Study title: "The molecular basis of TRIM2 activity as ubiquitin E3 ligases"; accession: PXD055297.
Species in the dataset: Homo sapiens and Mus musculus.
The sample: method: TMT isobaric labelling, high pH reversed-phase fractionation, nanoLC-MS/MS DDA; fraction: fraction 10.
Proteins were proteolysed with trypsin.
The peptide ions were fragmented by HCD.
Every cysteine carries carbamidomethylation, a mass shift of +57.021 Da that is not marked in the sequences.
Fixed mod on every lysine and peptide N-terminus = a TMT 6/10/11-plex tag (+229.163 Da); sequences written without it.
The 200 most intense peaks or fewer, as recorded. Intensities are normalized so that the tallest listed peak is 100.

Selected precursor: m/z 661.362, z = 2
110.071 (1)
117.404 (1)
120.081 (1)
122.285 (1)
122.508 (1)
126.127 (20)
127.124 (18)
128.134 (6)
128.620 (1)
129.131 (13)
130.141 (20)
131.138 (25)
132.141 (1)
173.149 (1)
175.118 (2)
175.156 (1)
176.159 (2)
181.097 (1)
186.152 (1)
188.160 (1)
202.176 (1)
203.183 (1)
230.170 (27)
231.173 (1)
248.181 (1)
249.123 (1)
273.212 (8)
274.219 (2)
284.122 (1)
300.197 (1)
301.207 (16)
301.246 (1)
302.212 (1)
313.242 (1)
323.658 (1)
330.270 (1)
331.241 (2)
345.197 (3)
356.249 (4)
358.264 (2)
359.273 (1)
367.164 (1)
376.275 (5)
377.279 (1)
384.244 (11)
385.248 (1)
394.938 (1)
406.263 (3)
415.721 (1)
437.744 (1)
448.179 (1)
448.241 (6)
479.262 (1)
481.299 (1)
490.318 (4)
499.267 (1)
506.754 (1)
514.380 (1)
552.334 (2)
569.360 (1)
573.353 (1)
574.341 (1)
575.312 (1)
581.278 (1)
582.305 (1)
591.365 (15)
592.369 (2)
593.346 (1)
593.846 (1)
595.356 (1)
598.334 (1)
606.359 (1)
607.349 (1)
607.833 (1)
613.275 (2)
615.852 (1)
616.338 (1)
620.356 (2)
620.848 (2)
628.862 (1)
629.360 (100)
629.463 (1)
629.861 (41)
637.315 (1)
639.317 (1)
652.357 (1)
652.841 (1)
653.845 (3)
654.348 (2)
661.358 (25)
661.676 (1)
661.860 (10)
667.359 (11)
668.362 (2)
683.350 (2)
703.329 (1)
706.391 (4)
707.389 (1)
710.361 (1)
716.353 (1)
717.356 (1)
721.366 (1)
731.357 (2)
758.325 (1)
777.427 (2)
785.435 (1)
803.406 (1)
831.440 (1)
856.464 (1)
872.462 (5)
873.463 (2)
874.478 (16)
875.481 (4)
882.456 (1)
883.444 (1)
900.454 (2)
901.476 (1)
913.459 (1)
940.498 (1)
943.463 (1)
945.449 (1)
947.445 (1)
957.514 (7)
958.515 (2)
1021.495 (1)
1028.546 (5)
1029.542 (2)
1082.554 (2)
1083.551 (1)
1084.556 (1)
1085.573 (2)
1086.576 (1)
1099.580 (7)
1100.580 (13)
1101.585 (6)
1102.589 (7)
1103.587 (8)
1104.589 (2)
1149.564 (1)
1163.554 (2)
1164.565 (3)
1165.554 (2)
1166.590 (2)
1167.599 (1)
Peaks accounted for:
376.275 → y1 +K
490.318 → y2 +N
591.365 → y3 +T
706.391 → y4 +D
777.427 → y5 +A
874.478 → y6 +P
437.744 → y6++
301.207 → b1 +A
448.241 → b2 +M(ox)
731.357 → b5 +PAD
358.264 → y1-H2O
573.353 → y3-H2O
574.341 → y3-NH3
856.464 → y6-H2O
957.514 → y7-CH4SO
384.244 → b2-CH4SO
481.299 → b3-CH4SO
552.334 → b4-CH4SO
667.359 → b5-CH4SO
273.212 → a1
629.360 → prec-CH4SO++
652.357 → prec-H2O++
661.358 → prec++
284.122 → PAD internal
230.170 → intact tag
126.127 → tag reporter
127.124 → tag reporter
128.134 → tag reporter
129.131 → tag reporter
130.141 → tag reporter
131.138 → tag reporter
132.141 → tag reporter M+1
231.173 → intact tag M+1
302.212 → b1 M+1
377.279 → y1 M+1
385.248 → b2-CH4SO M+1
592.369 → y3 M+1
629.861 → prec-CH4SO++ M+1
661.860 → prec++ M+1
668.362 → b5-CH4SO M+1
707.389 → y4 M+1
875.481 → y6 M+1
958.515 → y7-CH4SO M+1
Proposed peptide: AM(ox)PADTNK
ID confidence: 0.99
Mods: oxidation on M2; Formula: C50[13C]8H98N12[15N]2O18S; Monoisotopic mass: 1320.7113 Da; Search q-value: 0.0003; Measured neutral mass: 1320.709 Da; Order taken from the database: none